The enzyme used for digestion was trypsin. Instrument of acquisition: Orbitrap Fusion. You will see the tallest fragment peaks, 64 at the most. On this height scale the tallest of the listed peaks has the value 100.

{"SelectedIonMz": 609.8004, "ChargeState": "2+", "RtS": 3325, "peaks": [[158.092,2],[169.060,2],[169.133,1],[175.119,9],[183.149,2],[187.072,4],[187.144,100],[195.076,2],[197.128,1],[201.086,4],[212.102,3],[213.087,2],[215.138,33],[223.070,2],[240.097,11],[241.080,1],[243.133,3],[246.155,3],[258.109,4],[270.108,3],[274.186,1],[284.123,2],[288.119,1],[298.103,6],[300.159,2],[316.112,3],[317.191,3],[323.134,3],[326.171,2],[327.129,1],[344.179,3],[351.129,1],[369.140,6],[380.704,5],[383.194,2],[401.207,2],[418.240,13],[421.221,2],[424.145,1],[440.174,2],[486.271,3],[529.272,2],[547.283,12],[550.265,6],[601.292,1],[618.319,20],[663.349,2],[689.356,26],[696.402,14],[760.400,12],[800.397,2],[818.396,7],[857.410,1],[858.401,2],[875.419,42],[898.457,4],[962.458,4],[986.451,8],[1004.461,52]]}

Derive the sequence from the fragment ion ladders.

Precursor (2+) at m/z 609.8004: neutral mass 1217.586 Da.

y ions read from the C-terminal end; the starting point is water plus a proton (19.018):
y1 175.119: +156.101 = R
y2 246.155: +71.036 = A
y3 317.191: +71.036 = A
y4 418.240: +101.049 = T
y5 547.283: +129.043 = E
y6 618.319: +71.036 = A
y7 689.356: +71.037 = A
y8 818.396: +129.040 = E
y9 875.419: +57.023 = G
y10 1004.461: +129.042 = E
Intact peptide (MH+) less the final y ion: 214.13 = maybe L/I + T; order not shown

Start at 1.007 (a proton) and follow the b series from the N-terminus:
b2 215.138: +214.131 = maybe L/I + T; order not shown
b3 344.179: +129.041 = E

Combined: {214.131}EGEAAETAAR. These steps give only the mass of each gap.

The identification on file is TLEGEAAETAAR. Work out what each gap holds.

Gap 214.131 -> TL (214.132)
Total: 1217.589 Da calculated, 1217.586 Da from the precursor.

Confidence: 0.99
Interpreted peaks:
158.09,y1-NH3+
169.06,int EG-H2O
175.12,y1+
187.07,int EG
187.14,a2+
197.13,b2-H2O+
201.09,int EA
215.14,b2+
240.10,int GEA-H2O
243.13,int LE
246.16,y2+
258.11,int GEA
298.10,int EGE-H2O
316.11,int EGE
317.19,y3+
326.17,b3-H2O+
344.18,b3+
383.19,b4-H2O+
418.24,y4+
529.27,y5-H2O+
547.28,y5+
550.27,y11-H2O++
618.32,y6+
689.36,y7+
818.40,y8+
857.41,y9-H2O+
858.40,y9-NH3+
875.42,y9+
986.45,y10-H2O+
1004.46,y10+